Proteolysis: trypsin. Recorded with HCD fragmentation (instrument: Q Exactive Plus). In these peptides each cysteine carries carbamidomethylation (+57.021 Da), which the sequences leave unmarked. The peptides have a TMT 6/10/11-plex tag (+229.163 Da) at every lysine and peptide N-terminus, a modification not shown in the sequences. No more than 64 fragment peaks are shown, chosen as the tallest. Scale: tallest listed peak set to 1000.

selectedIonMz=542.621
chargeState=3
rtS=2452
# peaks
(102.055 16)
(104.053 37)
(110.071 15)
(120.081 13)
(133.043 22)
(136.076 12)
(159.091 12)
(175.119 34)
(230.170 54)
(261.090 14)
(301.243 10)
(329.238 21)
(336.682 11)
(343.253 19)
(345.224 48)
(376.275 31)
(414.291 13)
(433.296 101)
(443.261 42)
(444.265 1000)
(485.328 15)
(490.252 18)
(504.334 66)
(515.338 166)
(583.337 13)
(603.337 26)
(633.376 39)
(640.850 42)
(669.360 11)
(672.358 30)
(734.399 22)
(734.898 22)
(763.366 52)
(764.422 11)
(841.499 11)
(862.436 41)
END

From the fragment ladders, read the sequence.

Precursor m/z = 542.621, charge = 3+, neutral mass = 1624.841 Da.

The y ladder begins at 19.018 (water plus a proton) and is read from the C-terminus:
y1 376.275: +357.257 = K(+229.16)
y2 433.296: +57.021 = G
y3 504.334: +71.038 = A
y4 633.376: +129.042 = E
y5 764.422: +131.046 = M
From the end of the y ladder to the whole peptide (MH+): 861.43 = an unassigned stretch

b ladder, read from the N-terminal end, beginning with a proton (1.007):
b2 490.252: +489.245 = perhaps E + M, after taking off the terminal +229.16 (order unknown)
b3 603.337: +113.085 = L/I
b4 763.366: +160.029 = C(+57.02)
b5 862.436: +99.070 = V

From these steps alone: {489.245}LCVMEAGK. Any L could be I.

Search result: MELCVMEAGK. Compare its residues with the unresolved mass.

[TMT6plex]-ME accounts for the 489.245 gap (calc. 489.246).
Its calculated mass is 1624.839 Da, and the precursor gives 1624.841.

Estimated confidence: confident, 99%
Assignments:
- y2, 433.30
- y3, 504.33
- intact tag, 230.17
- b4, 763.37
- b5, 862.44
- y4, 633.38
- M immonium, 104.05
- y1, 376.28
- b3, 603.34
- C(cam) immonium, 133.04
- b2, 490.25
- E immonium, 102.06
- y5, 764.42